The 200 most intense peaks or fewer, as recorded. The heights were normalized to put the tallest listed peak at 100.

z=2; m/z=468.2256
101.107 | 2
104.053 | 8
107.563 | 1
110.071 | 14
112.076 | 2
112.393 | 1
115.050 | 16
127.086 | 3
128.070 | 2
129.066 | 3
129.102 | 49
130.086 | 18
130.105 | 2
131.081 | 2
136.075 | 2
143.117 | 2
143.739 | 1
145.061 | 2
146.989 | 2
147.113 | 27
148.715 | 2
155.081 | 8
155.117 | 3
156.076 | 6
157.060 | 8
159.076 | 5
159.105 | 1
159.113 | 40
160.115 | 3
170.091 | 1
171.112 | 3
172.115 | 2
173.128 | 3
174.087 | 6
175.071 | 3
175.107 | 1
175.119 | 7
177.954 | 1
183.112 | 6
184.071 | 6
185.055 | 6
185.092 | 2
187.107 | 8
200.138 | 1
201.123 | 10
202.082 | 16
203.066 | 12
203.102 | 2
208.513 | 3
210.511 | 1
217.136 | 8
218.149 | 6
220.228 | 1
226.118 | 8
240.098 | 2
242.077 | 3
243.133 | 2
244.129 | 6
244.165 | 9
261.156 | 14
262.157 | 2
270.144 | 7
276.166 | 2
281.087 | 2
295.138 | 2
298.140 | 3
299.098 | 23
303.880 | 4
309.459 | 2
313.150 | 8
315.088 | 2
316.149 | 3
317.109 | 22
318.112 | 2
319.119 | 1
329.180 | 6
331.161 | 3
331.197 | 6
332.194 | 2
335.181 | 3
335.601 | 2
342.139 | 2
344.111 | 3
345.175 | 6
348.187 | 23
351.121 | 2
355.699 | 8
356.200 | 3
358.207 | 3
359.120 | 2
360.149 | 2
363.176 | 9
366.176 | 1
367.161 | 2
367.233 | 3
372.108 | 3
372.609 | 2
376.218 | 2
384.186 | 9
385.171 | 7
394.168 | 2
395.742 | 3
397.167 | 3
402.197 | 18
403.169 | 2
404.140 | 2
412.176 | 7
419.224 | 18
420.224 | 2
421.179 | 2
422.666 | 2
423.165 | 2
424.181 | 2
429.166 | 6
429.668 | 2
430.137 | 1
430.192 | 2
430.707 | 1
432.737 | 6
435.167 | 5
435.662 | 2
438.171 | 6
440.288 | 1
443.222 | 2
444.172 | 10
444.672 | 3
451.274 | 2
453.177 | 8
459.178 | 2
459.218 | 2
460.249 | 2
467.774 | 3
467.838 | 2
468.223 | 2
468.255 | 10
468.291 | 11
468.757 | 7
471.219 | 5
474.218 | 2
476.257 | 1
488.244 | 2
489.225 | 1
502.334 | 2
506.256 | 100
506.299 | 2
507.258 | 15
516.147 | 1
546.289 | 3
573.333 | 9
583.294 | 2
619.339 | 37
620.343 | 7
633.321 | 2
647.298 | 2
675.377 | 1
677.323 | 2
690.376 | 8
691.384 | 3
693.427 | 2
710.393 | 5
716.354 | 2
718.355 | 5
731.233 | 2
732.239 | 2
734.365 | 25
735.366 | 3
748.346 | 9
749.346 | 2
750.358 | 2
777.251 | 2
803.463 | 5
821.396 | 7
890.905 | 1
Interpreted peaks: K immonium 101.11; b2 115.05; y1-18 129.10; y1-17 130.09; y1-18 13C 130.11; int SA-28 131.08; int GS 145.06; y1 147.11; int SA 159.08; int IS-28 173.13; a3 174.09; int SD-28 175.07; int IS-18 183.11; b3-18 184.07; int SD-18 185.06; int IS 201.12; b3 202.08; int SD 203.07; y2-17 244.13; y2 261.16; y2 13C 262.16; int SDI-18 298.14; b4-18 299.10; int SDI 316.15; b4 317.11; b4 13C 318.11; y3-17 331.16; y3 348.19; int SASN 360.15; y4-17 402.20; y4 419.22; y4 13C 420.22; b5 430.19; y9-18^2+ 430.71; precursor-18^2+ 459.22; precursor^2+ 468.22; y5-18 488.24; y5-17 489.23; y5 506.26; y5 13C 507.26; y6 619.34; y6 13C 620.34; y7-18 716.35; y7 734.37; y7 13C 735.37; y8 821.40
First choice: GGSDISASNK
Reliability: 99%
Next best: none
Chemical formula: C36H62N12O17 | Error: +1.1 ppm | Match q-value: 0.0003 | From protein: Myosin-binding protein C, cardiac-type (MYBPC3, Q14896) | Residues: 45-54 | Organism: Homo sapiens | Order not fixed by the main ion series: none

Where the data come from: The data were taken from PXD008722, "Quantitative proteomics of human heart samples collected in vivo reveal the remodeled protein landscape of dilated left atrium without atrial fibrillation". The specimen is from Homo sapiens. Sample details: material: right atrium biopsy; clinical group: mitral valve regurgitation; fraction: 4. Proteins were cut into peptides with trypsin. Acquired on Q Exactive with HCD.